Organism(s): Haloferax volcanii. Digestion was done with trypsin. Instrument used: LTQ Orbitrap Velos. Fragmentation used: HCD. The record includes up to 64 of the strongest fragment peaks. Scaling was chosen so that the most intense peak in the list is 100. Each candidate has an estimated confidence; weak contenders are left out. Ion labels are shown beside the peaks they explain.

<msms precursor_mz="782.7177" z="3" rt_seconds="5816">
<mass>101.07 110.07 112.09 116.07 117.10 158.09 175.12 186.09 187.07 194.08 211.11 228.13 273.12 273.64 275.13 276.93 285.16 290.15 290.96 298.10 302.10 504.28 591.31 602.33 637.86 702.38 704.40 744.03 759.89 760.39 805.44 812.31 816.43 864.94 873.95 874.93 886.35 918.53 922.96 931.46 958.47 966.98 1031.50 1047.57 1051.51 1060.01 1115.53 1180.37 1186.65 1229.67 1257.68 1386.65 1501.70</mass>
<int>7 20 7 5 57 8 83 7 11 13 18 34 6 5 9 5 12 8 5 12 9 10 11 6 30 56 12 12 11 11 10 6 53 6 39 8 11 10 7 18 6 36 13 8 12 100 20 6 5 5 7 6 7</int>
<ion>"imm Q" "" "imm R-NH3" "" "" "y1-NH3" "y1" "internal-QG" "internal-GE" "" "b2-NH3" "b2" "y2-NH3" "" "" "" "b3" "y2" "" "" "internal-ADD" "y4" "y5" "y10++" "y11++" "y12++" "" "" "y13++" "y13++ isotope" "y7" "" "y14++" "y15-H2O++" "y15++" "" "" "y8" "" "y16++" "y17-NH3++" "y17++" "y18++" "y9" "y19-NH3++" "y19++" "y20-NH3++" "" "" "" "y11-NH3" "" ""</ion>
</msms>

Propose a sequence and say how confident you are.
{"VQGEADDLDEARELTLSTIDR": 0.99}

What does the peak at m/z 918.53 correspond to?
m/z 918.53 corresponds to y8, i.e. the last 8 residues (LTLSTIDR), charge 1+.